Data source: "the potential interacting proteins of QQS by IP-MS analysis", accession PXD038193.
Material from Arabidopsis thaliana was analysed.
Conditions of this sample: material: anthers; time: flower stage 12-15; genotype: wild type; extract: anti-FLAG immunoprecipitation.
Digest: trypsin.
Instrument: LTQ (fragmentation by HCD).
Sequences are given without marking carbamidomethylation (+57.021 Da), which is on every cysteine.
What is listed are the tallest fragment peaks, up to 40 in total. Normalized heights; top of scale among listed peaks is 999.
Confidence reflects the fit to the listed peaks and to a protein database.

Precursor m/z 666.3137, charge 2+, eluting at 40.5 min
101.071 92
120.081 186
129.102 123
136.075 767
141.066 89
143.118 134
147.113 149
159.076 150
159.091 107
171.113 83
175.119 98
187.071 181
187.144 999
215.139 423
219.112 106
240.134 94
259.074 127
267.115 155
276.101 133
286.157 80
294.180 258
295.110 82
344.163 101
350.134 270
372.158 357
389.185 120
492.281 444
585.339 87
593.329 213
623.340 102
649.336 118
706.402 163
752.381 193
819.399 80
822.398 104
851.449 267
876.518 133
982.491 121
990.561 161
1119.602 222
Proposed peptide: GEYMVESLEFK - secure
Mods: none | Mass error: +1.0 ppm | Intensity explained: 35% | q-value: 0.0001 | Measured neutral mass: 1330.613 Da | Order taken from the database: G1-E2, S7-E9
Labelled peaks: 120.081 F immonium, 129.102 y1-H2O, 136.075 Y immonium, 147.113 y1, 159.076 a2, 187.071 b2, 294.180 y2, 350.134 b3, 623.340 y5, 752.381 y6, 851.449 y7, 982.491 y8